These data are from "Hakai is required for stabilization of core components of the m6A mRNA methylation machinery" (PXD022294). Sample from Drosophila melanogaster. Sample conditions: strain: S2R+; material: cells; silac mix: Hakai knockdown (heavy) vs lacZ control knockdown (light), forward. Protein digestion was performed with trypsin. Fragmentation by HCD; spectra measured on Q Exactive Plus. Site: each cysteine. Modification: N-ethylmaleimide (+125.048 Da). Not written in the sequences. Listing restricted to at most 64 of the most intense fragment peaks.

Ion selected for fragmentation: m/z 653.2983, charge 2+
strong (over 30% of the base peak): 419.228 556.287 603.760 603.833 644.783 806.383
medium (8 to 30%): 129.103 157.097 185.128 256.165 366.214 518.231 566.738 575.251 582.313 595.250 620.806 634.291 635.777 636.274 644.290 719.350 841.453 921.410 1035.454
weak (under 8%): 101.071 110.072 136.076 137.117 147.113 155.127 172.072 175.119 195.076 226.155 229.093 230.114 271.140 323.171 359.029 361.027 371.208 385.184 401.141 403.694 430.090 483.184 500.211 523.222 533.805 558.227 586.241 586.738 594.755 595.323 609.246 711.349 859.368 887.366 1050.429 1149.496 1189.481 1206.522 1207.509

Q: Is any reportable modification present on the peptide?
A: Yes, namely a heavy SILAC label on R11.

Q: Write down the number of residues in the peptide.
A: 11 residues long.

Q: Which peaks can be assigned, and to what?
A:
m/z 110.072: H immonium
m/z 129.103: a2
m/z 136.076: Y immonium
m/z 157.097: b2
m/z 172.072: int(GN)
m/z 185.128: y1
m/z 229.093: int(NN)
m/z 256.165: y2
m/z 271.140: b3
m/z 385.184: b4
m/z 401.141: int(GNND)
m/z 403.694: y6^2
m/z 419.228: y3
m/z 483.184: b5-NH3
m/z 500.211: b5
m/z 518.231: y8^2
m/z 556.287: y4
m/z 566.738: y9-NH3^2
m/z 575.251: y9^2
m/z 594.755: y10-H2O^2
m/z 595.250: y10-NH3^2
m/z 603.760: y10^2
m/z 644.290: prec-H2O^2
m/z 644.783: prec-NH3^2
m/z 719.350: y5
m/z 806.383: y6
m/z 859.368: a8
m/z 887.366: b8
m/z 921.410: y7
m/z 1035.454: y8
m/z 1050.429: b9
m/z 1149.496: y9
m/z 1189.481: y10-NH3
m/z 1206.522: y10

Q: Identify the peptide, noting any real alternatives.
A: {"VGNNDSYHYAR[+10.0083]": "99%"}

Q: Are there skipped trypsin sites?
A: Zero missed sites.